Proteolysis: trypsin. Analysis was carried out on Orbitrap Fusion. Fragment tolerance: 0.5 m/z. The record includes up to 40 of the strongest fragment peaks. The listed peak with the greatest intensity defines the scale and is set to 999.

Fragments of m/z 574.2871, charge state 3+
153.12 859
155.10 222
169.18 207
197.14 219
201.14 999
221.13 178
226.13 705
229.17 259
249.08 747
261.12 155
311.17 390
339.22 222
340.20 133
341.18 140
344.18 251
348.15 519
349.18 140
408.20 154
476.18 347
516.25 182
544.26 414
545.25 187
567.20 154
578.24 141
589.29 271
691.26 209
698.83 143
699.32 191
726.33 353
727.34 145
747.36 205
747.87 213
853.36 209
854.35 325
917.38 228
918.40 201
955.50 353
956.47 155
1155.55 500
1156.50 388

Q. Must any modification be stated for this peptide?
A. Yes, it has cyclisation to pyroglutamate on the N-terminus and oxidation on M11.

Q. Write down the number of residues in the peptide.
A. Residue count: 15.

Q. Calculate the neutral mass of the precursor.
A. Applying (m/z − 1.00728) × 3 yields 1719.839 Da.

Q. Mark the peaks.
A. b2+ 249.08 | b3+ 348.15 | b5+ 544.26 | y10++ 589.29 | y9+++ 344.18 | y8+ 917.38 | b6+ 691.26 | b5+ 13C 545.25 | a5+ or y9++ 516.25 | a2+ or y4++ 221.13 | y3+ 341.18

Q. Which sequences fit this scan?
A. [-17.0265]-QHVPVFISDQM[+15.9949]VGHK [99%]

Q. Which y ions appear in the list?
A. y3, y8, y9 and y10.